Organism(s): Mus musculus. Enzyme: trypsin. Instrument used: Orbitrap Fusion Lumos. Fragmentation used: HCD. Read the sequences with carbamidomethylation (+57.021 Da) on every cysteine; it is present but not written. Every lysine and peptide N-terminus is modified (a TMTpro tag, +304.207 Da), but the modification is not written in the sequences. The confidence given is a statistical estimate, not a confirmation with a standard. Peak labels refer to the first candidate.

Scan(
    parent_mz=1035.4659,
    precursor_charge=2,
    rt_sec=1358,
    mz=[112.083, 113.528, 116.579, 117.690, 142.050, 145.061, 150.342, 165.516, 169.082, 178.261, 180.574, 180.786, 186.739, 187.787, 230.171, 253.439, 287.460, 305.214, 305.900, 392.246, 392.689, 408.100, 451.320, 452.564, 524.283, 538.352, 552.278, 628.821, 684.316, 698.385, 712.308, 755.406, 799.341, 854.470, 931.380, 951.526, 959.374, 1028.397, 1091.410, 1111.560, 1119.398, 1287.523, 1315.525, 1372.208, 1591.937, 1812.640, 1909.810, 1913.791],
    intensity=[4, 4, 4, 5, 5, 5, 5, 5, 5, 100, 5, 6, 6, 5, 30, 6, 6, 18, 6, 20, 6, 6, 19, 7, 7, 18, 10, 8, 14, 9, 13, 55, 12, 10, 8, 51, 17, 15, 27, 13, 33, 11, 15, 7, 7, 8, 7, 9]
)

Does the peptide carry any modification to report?
Modifications to report: none.

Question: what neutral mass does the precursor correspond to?
2068.917 Da, i.e. (m/z − 1.00728) × 2.

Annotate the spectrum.
* 451.320 = y1 +K
* 538.352 = y2 +S
* 698.385 = y3 +C
* 755.406 = y4 +G
* 854.470 = y5 +V
* 951.526 = y6 +P
* 1111.560 = y7 +C
* 392.246 = b1 +S
* 552.278 = b2 +C
* 712.308 = b3 +C
* 799.341 = b4 +S
* 959.374 = b5 +C
* 1119.398 = b6 +C
* 1315.525 = b8 +PV
* 524.283 = a2
* 684.316 = a3
* 931.380 = a5
* 1091.410 = a6
* 1287.523 = a8
* 408.100 = internal-CCS
* 305.214 = cleaved tag

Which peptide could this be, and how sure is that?
1. SCCSCCPVGCSK [very high, 99%]

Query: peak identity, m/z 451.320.
m/z 451.320: y1, the last residue (K), charge 1+.

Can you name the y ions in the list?
y1, y2, y3, y4, y5, y6 and y7.

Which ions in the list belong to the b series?
b1, b2, b3, b4, b5, b6 and b8.